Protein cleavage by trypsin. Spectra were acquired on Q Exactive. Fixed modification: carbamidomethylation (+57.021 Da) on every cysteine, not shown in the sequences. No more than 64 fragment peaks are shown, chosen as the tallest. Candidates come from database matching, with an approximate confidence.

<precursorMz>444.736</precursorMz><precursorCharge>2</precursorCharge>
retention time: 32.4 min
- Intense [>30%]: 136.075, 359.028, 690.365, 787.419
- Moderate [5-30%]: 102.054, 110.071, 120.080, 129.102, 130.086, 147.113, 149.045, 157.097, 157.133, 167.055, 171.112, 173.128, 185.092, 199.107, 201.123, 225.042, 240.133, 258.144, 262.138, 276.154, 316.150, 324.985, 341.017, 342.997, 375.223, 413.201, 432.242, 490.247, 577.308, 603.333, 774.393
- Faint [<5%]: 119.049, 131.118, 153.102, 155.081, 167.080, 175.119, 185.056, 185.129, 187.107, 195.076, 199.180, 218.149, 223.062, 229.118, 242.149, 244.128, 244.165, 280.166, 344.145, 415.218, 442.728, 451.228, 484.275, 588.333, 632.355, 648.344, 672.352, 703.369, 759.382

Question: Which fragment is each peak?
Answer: {"y1": 147.113, "y2": 276.154, "y3": 375.223, "y4": 490.247, "y5": 603.333, "y6": 690.365, "y7": 787.419, "b2": 199.107, "y1-H2O": 129.102, "y1-NH3": 130.086, "y6-H2O": 672.352, "a2": 171.112, "a3": 258.144, "int SID": 316.150, "int DVE": 344.145, "int PSID": 413.201, "int SIDV": 415.218, "imm E": 102.054}

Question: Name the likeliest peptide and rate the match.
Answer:
1. TPSIDVEK - high